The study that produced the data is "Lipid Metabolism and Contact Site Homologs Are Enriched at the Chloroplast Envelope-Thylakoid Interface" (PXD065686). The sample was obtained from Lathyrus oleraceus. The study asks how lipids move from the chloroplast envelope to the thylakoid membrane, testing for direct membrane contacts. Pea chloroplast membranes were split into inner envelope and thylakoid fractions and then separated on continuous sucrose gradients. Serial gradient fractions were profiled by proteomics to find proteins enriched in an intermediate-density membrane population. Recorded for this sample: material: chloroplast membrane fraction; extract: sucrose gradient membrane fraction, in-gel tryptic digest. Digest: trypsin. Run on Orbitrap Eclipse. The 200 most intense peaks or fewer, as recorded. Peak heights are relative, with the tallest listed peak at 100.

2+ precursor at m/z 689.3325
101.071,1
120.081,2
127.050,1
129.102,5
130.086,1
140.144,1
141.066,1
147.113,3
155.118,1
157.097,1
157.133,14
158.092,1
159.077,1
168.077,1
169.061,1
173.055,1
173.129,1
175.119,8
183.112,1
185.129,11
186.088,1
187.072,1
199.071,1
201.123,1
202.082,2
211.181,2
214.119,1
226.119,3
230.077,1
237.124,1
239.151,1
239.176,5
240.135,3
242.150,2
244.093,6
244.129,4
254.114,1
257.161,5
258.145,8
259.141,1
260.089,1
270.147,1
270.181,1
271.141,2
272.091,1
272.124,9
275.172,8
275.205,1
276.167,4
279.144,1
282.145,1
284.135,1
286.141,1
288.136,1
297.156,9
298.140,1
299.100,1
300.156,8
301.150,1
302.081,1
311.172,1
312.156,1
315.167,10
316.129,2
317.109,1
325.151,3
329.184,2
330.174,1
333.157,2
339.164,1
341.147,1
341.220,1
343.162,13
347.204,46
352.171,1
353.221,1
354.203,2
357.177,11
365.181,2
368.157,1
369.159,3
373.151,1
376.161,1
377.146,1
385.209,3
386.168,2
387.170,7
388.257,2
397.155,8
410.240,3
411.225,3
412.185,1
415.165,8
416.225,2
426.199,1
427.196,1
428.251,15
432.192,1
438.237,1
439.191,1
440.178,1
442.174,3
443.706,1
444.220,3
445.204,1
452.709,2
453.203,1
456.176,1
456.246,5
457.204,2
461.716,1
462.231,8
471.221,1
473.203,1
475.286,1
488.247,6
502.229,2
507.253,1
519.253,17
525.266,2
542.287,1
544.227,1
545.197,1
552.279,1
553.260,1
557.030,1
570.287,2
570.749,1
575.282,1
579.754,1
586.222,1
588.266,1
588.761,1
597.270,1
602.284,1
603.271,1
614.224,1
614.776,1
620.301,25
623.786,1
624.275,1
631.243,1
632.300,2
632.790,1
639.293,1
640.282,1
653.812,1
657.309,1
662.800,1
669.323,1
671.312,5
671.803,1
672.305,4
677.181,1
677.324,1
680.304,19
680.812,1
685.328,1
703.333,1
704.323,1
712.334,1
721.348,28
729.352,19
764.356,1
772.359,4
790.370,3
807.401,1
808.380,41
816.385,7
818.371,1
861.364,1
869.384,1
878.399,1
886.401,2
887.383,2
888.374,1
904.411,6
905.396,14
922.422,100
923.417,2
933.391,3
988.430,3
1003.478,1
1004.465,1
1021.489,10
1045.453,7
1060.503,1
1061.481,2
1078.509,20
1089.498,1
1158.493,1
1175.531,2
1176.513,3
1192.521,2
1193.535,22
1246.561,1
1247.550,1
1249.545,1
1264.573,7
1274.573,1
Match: IADGVNSTTGN[+0.9840]ATR
Estimated probability: 99%
PTMs: deamidation on N11; Monoisotopic mass: 1376.6532 Da; Precursor mass error: -2.0 ppm; Share of listed intensity explained: 65%; Backbone bonds with an ion: 13 of 13; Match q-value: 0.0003; Observed mass: 1376.650 Da
Fragment annotation: GV-CO internal (129.102) | TG-H2O internal (141.066) | GV internal (157.097) | a2 (157.133) | y1-NH3 (158.092) | TG internal (159.077) | DG internal (173.055) | y1 (175.119) | b2 (185.129) | AD internal (187.072) | NS internal (202.082) | VN internal (214.119) | ADG internal (244.093) | y2-NH3 (259.141) | GVN internal (271.141) | DGV internal (272.124) | y2 (276.167) | b3-H2O (282.145) | b3 (300.156) | VNS internal (301.150) | a4 (329.184) | y3-NH3 (330.174) | b4-H2O (339.164) | ADGV internal (343.162) | y3 (347.204) | y7-H2O 2+ (352.171) | b4 (357.177) | DGVN internal (386.168) | a5 (428.251) | b5-H2O (438.237) | y4-H2O (444.220) | y4-NH3 (445.204) | y9-H2O 2+ (452.709) | y9-NH3 2+ (453.203) | b5 (456.246) | y9 2+ (461.716) | y4 (462.231) | y5-NH3 (502.229) | y5 (519.253) | b6-H2O (552.279) | b6-NH3 (553.260) | b6 (570.287) | y12-H2O 2+ (588.266) | y12-NH3 2+ (588.761) | y12 2+ (597.270) | y6-H2O (602.284) | y6-NH3 (603.271) | y6 (620.301) | y13-H2O 2+ (623.786) | y13-NH3 2+ (624.275) | y13 2+ (632.790) | y7-H2O (703.333) | y7-NH3 (704.323) | y7 (721.348) | y8-H2O (790.370) | y8 (808.380) | y9-H2O (904.411) | y9-NH3 (905.396) | y9 (922.422) | y10-H2O (1003.478) | y10-NH3 (1004.465) | y10 (1021.489) | y11-H2O (1060.503) | y11-NH3 (1061.481) | y11 (1078.509) | y12-H2O (1175.531) | y12-NH3 (1176.513) | y12 (1193.535) | y13-H2O (1246.561) | y13 (1264.573)